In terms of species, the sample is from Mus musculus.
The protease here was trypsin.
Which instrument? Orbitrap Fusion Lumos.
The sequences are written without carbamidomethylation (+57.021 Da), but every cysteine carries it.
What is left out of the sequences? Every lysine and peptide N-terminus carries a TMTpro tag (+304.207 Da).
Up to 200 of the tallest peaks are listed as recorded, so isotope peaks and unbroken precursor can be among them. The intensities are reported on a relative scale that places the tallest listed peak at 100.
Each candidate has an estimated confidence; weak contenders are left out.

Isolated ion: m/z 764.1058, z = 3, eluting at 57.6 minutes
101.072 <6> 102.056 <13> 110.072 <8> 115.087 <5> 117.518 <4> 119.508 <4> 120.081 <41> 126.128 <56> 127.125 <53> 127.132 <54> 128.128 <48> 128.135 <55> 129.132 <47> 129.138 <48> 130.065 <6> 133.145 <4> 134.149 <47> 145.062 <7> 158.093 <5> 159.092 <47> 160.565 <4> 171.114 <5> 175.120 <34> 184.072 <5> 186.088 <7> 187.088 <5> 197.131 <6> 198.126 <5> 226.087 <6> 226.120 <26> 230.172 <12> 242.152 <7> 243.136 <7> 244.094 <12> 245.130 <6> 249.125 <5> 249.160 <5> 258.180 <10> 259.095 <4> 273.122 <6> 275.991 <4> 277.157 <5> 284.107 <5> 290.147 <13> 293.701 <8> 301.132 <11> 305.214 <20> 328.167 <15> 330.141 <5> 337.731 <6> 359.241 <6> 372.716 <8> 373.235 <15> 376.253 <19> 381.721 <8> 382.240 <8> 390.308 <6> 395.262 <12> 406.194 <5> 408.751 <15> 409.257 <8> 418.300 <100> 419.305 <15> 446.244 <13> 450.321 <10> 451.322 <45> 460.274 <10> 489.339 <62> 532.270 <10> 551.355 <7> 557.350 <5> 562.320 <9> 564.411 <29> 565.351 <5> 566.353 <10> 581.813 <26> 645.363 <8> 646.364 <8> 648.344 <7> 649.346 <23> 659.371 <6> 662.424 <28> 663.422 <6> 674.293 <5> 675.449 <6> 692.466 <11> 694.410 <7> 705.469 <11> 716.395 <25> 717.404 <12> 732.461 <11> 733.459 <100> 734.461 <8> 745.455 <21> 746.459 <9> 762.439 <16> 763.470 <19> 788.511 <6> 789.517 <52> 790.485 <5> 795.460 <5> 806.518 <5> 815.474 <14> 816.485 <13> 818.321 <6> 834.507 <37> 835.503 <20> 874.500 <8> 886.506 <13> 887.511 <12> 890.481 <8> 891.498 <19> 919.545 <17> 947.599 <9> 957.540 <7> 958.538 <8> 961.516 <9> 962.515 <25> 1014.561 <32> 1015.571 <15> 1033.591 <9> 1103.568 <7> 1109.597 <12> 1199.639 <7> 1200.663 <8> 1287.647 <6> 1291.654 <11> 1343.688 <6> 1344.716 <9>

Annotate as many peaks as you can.
175.12 [y1 +R] | 290.15 [y2 +D] | 532.27 [y4 +LE] | 645.36 [y5 +L] | 716.40 [y6 +A] | 815.47 [y7 +V] | 886.51 [y8 +A] | 957.54 [y9 +A] | 1014.56 [y10 +G] | 1199.64 [y12 +GQ] | 1343.69 [y14 +GS] | 418.30 [b1 +L] | 662.42 [b3 +PF] | 834.51 [b5 +TA] | 947.60 [b6 +L] | 158.09 [y1-17] | 273.12 [y2-17] | 745.46 [b4-18] | 390.31 [a1] | 806.52 [a5] | 242.15 [internal ALG] | 330.14 [internal GSGQ] | 101.07 [imm Q] | 102.06 [imm E] | 120.08 [imm F] | 305.21 [intact tag] | 126.13 [reporter ion] | 127.13 [reporter ion] | 127.13 [reporter ion] | 128.13 [reporter ion] | 128.14 [reporter ion] | 129.13 [reporter ion] | 129.14 [reporter ion] | 133.15 [reporter ion] | 134.15 [reporter ion] | 419.31 [b1 13C] | 663.42 [b3 13C] | 717.40 [y6 13C] | 746.46 [b4-18 13C] | 887.51 [y8 13C] | 958.54 [y9 13C] | 1015.57 [y10 13C]

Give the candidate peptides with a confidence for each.
LPFTALGSGQGAAVALLEDR
Certainty: probable, 90%
Close rivals: n/a
Probable second peptide in the scan: ALPFWNEEIVPQIK/3 at m/z 764.78, with 451.32 [y1] | 489.34 [b2] | 564.41 [y2] | 692.47 [y3] | 733.46 [b4] | 789.52 [y4] | 919.55 [b5] | 1033.59 [b6]